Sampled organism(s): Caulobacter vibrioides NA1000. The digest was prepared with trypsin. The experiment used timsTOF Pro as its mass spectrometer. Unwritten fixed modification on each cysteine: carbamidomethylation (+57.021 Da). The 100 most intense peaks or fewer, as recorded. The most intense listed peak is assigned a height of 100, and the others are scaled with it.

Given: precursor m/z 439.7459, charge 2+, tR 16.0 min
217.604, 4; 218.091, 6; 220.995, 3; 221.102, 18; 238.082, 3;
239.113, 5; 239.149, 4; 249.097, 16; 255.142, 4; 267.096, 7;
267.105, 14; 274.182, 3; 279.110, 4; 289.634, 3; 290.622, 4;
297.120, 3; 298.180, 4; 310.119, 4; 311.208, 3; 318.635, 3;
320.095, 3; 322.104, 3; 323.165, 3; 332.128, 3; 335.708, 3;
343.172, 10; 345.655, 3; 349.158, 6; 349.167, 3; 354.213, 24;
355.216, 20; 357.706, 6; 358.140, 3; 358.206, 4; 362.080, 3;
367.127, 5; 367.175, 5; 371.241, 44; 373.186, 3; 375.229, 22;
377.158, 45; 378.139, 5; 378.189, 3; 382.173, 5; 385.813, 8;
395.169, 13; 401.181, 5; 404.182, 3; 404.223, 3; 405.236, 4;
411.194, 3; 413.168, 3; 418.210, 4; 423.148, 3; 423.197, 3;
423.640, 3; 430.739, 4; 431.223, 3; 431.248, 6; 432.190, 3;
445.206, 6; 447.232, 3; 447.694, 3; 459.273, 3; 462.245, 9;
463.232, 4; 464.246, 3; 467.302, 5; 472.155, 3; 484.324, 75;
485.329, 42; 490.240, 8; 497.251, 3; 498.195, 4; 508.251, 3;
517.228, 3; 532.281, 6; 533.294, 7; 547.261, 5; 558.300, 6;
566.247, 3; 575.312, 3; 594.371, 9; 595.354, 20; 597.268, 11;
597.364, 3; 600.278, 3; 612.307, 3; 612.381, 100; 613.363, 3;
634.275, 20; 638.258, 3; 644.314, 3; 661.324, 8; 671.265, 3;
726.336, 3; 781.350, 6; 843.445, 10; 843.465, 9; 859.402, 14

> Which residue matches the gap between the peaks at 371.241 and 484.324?
The two peaks differ by 113.083; this matches leucine or isoleucine (L/I), residue mass 113.084.

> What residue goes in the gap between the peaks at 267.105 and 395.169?
The interval measures 128.064 and matches glutamine (Q), residue mass 128.059.

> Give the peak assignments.
y2: 274.182
y3: 371.241
y4: 484.324
y5: 612.381
y6(2+): 375.229
b2: 267.105
b3: 395.169
b4: 508.251
y3-NH3: 354.213
y4-NH3: 467.302
y5-NH3: 595.354
y5-NH3(2+): 298.180
b2-H2O: 249.097
b3-H2O: 377.158
b3-NH3: 378.139
b4-H2O: 490.240
a2: 239.113
a3: 367.175
prec-H2O(2+): 430.739
y4 iso1: 485.329

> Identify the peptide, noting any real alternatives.
  EHQLPVR (prob. 99%)

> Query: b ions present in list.
b2, b3 and b4.

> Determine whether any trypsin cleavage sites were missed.
Missed sites: 0.

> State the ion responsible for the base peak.
The peak at m/z 612.381 is the ion y5, which here means the last 5 residues (QLPVR), charge 1+.

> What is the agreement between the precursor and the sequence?
The m/z calculates to 439.7458, so the error is +0.3 ppm.